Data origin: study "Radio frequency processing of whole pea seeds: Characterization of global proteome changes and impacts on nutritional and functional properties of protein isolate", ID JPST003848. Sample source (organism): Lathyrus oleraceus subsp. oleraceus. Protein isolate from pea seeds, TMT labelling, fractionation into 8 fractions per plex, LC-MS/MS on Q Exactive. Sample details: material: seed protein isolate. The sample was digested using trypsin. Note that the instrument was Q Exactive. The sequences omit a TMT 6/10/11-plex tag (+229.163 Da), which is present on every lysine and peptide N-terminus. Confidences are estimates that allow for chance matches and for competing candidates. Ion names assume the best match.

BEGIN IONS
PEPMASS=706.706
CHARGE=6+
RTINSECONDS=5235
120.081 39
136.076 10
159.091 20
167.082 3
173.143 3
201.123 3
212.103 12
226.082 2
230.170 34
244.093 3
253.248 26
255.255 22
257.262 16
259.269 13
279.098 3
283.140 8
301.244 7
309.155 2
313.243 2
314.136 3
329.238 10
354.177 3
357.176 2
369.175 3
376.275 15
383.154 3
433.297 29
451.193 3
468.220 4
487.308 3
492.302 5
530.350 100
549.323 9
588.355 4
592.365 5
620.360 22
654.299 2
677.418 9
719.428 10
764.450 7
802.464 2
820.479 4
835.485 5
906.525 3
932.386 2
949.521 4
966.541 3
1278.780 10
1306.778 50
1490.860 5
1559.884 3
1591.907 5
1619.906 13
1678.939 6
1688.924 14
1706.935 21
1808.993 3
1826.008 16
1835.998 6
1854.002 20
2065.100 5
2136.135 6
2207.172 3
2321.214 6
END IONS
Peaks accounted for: imm(F) (120.08), imm(Y) (136.08), imm(W) (159.09), VT internal (201.12), PN internal (212.10), intact tag (230.17), YD internal (279.10), PNA internal (283.14), a1 (301.24), PSE internal (314.14), b1 (329.24), PNAA internal (354.18), y1 (376.28), y2 (433.30), PNAAN internal (468.22), EK internal (487.31), b2 (492.30), y3 (530.35), b3 (549.32), TEK internal (588.36), a4 (592.37), b4 (620.36), PNAANW internal (654.30), y4 (677.42), b5 (719.43), y5 (764.45), b6-H2O (802.46), b6 (820.48), y6 (835.49), y7 (906.53), b7 (949.52), a8 (1278.78), b8 (1306.78), b10 (1490.86), a11 (1591.91), b11 (1619.91), a12 (1678.94), b12-H2O (1688.92), b12 (1706.94), a13 (1826.01), b13-H2O (1836.00), b13 (1854.00), b15 (2065.10), b16 (2136.14), b17 (2207.17), b18 (2321.21)
Ranking: {"VYGAVTEKPSESFPNAANWYDAVSSSLAASFPGK": 0.99}
PTMs: only the fixed ones; Formula: C185[13C]12H295N42[15N]3O58; Calculated mass: 4234.1831 Da; Matched intensity: 84%; Organism: Pisum sativum; Measured neutral mass: 4234.192 Da